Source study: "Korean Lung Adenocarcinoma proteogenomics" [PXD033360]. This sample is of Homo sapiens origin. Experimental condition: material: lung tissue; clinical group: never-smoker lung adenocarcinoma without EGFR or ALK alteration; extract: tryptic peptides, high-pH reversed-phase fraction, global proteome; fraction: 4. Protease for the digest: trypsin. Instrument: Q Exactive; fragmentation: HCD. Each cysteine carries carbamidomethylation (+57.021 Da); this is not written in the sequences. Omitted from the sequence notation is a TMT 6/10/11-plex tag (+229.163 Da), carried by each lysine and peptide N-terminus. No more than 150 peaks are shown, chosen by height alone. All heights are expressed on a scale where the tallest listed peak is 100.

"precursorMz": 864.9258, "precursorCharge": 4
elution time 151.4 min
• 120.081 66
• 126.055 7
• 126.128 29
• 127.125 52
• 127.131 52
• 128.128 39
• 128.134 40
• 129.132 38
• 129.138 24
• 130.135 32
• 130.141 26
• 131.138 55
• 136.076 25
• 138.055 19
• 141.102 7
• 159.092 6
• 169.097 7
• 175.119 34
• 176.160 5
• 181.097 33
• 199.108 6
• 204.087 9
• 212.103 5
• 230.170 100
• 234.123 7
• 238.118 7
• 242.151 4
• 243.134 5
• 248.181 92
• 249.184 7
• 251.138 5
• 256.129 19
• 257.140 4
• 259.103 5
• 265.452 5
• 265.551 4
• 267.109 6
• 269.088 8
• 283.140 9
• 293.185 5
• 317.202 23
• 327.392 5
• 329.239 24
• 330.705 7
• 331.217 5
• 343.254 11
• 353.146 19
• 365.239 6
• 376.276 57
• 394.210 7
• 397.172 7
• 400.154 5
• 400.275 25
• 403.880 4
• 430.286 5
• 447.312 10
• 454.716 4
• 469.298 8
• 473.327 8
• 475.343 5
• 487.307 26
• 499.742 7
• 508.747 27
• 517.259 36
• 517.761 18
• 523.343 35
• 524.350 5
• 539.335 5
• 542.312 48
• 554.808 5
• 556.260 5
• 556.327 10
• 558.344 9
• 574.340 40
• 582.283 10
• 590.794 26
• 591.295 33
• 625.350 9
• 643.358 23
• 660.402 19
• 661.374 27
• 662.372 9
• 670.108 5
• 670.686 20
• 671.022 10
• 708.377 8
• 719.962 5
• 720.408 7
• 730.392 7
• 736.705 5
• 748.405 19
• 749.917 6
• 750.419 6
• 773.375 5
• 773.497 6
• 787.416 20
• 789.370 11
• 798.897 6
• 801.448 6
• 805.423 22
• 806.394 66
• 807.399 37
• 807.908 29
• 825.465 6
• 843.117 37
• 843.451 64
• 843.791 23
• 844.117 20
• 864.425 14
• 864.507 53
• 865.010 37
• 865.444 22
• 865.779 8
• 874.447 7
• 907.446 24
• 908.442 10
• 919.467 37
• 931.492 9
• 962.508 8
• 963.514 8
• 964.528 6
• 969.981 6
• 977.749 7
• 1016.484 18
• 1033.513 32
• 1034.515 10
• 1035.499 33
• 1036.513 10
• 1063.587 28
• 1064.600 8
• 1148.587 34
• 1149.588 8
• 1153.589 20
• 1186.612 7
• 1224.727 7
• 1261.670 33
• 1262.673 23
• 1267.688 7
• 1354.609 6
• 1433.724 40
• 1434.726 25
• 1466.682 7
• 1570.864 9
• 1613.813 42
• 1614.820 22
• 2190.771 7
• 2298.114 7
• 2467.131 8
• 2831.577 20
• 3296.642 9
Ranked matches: {"VASSSSGNNFLSGSPASPM(ox)GDILQTPQFQMR": "near certain"}
Mods: oxidation on M19; Theoretical neutral mass: 3455.6652 Da; Cleavages seen: 16 of 30; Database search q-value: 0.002; Source protein: Nuclear mitotic apparatus protein 1 (NUMA1, Q14980); Location: 187-217; Protein's organism: Homo sapiens; Stretches of unproven order: F10-M19, G20-D21, P26-M30
Annotated peaks: 230.170 whole tag, 120.081 imm. F, 806.394 y6, 131.138 reporter, 127.125 reporter, 127.131 reporter, 1613.813 y14-CH4SO, 1433.724 y12, 128.134 reporter, 574.340 b4, 128.128 reporter, 129.132 reporter, 807.399 y6 isotope, 919.467 b8, 175.119 y1, 1148.587 y9, 1261.670 y10, 1035.499 y8, 130.135 reporter, 1033.513 b9, 126.128 reporter, 661.374 b5, 130.141 reporter, 487.307 b3, 1434.726 y12 isotope, 400.275 b2, 907.446 y7, 129.138 reporter, 329.239 b1, 1262.673 y10 isotope, 643.358 b5-H2O, 1614.820 y14-CH4SO isotope, 805.423 b7, 787.416 b7-H2O, 256.129 SPA internal, 748.405 b6, 1016.484 b9-NH3, 789.370 y6-NH3, 1034.515 b9 isotope, 908.442 y7 isotope, 556.327 b4-H2O, 662.372 b5 isotope, 1149.588 y9 isotope, 469.298 b3-H2O, 730.392 b6-H2O, 720.408 a6, 238.118 SPA-H2O internal, 259.103 SGN internal